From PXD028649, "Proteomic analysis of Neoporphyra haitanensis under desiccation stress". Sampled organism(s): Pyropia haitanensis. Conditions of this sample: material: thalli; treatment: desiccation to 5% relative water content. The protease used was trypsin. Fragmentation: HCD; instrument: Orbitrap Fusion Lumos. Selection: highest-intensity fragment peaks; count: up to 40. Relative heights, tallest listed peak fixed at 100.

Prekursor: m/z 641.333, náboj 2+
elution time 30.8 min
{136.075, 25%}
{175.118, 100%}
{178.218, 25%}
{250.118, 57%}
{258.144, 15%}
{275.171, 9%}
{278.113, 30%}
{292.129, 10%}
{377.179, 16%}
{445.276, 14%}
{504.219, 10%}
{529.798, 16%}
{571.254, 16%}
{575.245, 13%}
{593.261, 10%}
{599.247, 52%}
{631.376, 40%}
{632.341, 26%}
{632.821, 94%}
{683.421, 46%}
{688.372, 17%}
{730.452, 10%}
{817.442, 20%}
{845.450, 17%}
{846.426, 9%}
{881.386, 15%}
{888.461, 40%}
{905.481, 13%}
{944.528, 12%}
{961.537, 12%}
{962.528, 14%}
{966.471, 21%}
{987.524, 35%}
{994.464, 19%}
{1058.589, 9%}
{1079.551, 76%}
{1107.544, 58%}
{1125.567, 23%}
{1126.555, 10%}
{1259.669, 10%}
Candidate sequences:
- NYVAEGPQILR and a sodium ion in place of a proton (+21.982 Da), position not fixed by the fragments	90%
Measured neutral mass: 1280.651 Da
Peak labels: {"immonium Y": 136.075, "y1": 175.118, "a2": 250.118, "b2": 278.113, "b3": 377.179, "b5": 599.247, "precursor-NH3 2+": 632.821, "y6": 683.421, "b8": 881.386, "y8-NH3": 888.461, "y8": 905.481, "a9": 966.471, "y9-NH3": 987.524, "b9": 994.464, "a10": 1079.551, "b10": 1107.544}